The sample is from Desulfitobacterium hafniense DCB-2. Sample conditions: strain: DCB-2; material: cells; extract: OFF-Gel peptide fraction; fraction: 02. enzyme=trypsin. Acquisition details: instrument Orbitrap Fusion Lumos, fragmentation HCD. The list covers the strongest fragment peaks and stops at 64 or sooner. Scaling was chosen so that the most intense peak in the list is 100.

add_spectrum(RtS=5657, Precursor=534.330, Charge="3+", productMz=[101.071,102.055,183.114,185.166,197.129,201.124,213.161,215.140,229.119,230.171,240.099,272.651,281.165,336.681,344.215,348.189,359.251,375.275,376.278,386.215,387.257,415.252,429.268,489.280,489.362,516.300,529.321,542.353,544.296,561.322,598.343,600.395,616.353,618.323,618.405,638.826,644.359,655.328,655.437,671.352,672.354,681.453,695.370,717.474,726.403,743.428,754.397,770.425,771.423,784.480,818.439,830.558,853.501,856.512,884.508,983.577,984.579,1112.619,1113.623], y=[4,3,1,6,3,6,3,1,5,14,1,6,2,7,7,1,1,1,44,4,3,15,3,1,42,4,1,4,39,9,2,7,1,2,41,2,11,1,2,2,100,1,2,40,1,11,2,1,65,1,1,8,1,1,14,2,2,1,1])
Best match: [+229.1629]-NAEQVIVELK[+229.1629]
Certainty: very strong, 99%
Mods: a TMT 6/10/11-plex tag on the N-terminus and a TMT 6/10/11-plex tag on K10; Bond coverage: 9 of 9; Species: Desulfitobacterium hafniense; Measured neutral mass: 1599.968 Da; Order not shown by the fragments: none
Assignments:
ion	m/z
imm Q	101.071
imm E	102.055
int(VI-CO)	185.166
int(VE-CO)	201.124
int(VI)	213.161
int(VE)	229.119
whole tag	230.171
b1+	344.215
y1-NH3+	359.251
y1+	376.278
a2+	387.257
b2+	415.252
y2+	489.362
a3+	516.300
b3+	544.296
y3-H2O+	600.395
y3+	618.405
a4+	644.359
b4-NH3+	655.328
b4+	672.354
y4+	717.474
a5+	743.428
b5-NH3+	754.397
b5+	771.423
y5+	830.558
a6+	856.512
b6+	884.508
b7+	983.577
b7+ isotope	984.579
b8+	1112.619
b8+ isotope	1113.623